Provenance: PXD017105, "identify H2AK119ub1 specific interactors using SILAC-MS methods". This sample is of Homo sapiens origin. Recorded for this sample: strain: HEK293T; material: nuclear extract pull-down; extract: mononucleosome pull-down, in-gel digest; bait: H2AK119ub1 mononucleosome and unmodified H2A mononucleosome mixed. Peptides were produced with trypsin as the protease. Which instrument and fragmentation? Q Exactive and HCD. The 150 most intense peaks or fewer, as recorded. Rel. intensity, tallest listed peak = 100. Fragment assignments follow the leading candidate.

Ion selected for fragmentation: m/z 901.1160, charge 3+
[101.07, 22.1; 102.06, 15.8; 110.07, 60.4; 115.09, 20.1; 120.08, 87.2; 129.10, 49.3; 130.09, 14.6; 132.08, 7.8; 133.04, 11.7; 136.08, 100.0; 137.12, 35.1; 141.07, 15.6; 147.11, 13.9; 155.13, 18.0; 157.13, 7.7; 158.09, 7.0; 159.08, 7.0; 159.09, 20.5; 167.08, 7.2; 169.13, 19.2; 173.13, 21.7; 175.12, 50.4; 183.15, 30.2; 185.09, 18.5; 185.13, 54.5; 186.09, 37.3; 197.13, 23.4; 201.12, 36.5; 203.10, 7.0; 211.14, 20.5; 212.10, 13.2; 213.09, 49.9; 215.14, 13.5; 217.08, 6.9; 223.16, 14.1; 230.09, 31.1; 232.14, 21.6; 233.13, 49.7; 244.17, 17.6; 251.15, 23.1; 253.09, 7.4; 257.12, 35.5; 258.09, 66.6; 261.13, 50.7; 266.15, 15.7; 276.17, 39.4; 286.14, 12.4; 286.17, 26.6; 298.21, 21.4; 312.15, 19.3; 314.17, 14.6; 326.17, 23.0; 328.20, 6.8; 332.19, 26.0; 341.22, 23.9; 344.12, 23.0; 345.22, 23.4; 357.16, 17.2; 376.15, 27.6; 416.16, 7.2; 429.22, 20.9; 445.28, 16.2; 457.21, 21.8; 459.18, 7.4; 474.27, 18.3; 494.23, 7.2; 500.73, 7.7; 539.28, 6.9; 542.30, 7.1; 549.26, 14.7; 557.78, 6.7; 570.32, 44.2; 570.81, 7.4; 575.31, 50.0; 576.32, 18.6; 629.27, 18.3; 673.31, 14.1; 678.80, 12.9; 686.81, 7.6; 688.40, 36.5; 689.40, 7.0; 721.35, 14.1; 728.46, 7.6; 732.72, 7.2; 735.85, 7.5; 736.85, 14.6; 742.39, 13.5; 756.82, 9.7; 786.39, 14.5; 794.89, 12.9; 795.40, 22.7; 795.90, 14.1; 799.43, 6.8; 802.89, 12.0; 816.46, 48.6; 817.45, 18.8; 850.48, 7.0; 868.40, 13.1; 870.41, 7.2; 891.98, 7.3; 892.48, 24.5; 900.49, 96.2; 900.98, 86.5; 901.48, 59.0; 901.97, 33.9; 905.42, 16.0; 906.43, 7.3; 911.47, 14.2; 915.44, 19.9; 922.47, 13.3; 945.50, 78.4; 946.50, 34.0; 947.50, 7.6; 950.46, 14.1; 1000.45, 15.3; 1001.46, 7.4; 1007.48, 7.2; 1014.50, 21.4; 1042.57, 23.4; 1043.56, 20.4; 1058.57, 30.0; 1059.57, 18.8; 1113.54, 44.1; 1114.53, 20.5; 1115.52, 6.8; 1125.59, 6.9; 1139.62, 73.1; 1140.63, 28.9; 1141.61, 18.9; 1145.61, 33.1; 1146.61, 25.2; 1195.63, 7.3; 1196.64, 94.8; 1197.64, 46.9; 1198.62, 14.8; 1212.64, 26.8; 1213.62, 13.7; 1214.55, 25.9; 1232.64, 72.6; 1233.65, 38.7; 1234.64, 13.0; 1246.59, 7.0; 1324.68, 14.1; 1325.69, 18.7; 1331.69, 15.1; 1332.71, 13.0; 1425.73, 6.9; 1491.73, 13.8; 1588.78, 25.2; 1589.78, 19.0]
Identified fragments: y1 (175.12); y2 (232.14); y3 (345.22); y4 (474.27); y5 (575.31); y6 (688.40); y7 (816.46); y8 (945.50); y9 (1058.57); y10 (1145.61); y11 (1232.64); y12 (1331.69); y13 (1491.73); y14 (1588.78); y14(2+) (794.89); b2 (211.14); b3 (326.17); b4 (457.21); b8 (950.46); b9 (1113.54); b17(2+) (1007.48); y1-17 (158.09); y3-17 (328.20); y7-17 (799.43); y14-17(2+) (786.39); b7-18 (795.40); b15-17(2+) (870.41); a2 (183.15); a4 (429.22); int. PDM (344.12); int. PC(+57.02)V (357.16); int. DHY (416.16); imm. Q (101.07); imm. E (102.06); imm. H (110.07); imm. C(cam) (133.04); imm. Y (136.08); y5 13C (576.32); y6 13C (689.40); y8 13C (946.50); y8 13C2 (947.50); y9 13C (1059.57); b9 13C (1114.53); y10 13C (1146.61); y11 13C (1233.65); y14 13C (1589.78)
Putative peptide: LPDMLKDHYPC(+57.02)VSSLEQLTELGR [0.99]
Precursor mass error: +0.4 ppm; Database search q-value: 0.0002; Source protein: Cytoskeleton-associated protein 2 (CKAP2, Q8WWK9); Organism: Homo sapiens; Neutral mass: 2700.326 Da